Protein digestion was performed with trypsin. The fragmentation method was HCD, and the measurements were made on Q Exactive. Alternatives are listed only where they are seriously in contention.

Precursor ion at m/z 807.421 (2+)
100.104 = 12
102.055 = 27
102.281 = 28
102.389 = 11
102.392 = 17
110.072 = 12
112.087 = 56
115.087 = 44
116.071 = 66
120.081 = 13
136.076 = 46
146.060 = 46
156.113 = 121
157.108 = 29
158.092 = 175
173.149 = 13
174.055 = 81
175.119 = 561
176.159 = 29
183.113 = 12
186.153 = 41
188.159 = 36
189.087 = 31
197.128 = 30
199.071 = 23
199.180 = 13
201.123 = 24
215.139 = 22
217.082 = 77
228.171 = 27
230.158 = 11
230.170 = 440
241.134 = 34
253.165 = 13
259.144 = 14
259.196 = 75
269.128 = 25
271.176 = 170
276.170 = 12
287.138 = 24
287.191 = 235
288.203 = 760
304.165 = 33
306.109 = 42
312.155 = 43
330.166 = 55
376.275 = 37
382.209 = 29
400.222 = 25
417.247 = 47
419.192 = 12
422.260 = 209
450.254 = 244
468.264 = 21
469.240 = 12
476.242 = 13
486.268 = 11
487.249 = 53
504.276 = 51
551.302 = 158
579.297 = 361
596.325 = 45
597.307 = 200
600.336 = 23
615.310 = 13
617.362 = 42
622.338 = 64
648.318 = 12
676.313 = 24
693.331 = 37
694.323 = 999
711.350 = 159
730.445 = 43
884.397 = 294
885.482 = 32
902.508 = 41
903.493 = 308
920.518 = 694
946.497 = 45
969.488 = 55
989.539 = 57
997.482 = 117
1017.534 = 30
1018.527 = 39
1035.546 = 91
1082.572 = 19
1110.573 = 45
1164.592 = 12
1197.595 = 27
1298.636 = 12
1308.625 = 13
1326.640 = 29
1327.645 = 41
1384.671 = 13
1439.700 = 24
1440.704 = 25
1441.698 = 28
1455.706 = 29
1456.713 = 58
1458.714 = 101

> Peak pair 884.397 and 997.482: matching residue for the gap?
That is a gap of 113.085, so it matches leucine or isoleucine (L/I) (residue mass 113.084).

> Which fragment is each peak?
  175.119 y(1)
  288.203 y(2)
  417.247 y(3)
  504.276 y(4)
  617.362 y(5)
  730.445 y(6)
  920.518 y(7)
  1035.546 y(8)
  1164.592 y(9)
  1327.645 y(10)
  287.191 b(1)
  450.254 b(2)
  579.297 b(3)
  694.323 b(4)
  884.397 b(5)
  997.482 b(6)
  1110.573 b(7)
  1197.595 b(8)
  1326.640 b(9)
  157.108 y(1)-H2O
  158.092 y(1)-NH3
  271.176 y(2)-NH3
  400.222 y(3)-NH3
  486.268 y(4)-H2O
  487.249 y(4)-NH3
  600.336 y(5)-NH3
  902.508 y(7)-H2O
  903.493 y(7)-NH3
  1017.534 y(8)-H2O
  1018.527 y(8)-NH3
  676.313 b(4)-H2O
  1308.625 b(9)-H2O
  259.196 a(1)
  422.260 a(2)
  551.302 a(3)
  969.488 a(6)
  1082.572 a(7)
  183.113 LS-H2O internal
  189.087 SE-CO internal
  199.071 SE-H2O internal
  201.123 LS internal
  217.082 SE internal
  276.170 W[Trp->Kynurenin]L-CO internal
  304.165 W[Trp->Kynurenin]L internal
  306.109 DW[Trp->Kynurenin] internal
  312.155 LSE-H2O internal
  330.166 LSE internal
  419.192 DW[Trp->Kynurenin]L internal
  102.055 imm(E)
  112.087 imm(R-NH3)
  136.076 imm(Y)
  230.170 whole tag

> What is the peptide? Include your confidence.
[TMT6plex]-GYEDW[Trp->Kynurenin]LLSEIR (confidence 90%)

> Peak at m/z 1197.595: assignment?
It is b(8) at m/z 1197.595: the first 8 residues (GYEDWLLS), charge 1+.

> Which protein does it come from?
Alpha-actinin-3 (Actn3, O88990), residues 390 to 400.

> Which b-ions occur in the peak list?
b1, b2, b3, b4, b5, b6, b7, b8 and b9.

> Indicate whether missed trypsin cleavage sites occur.
None present.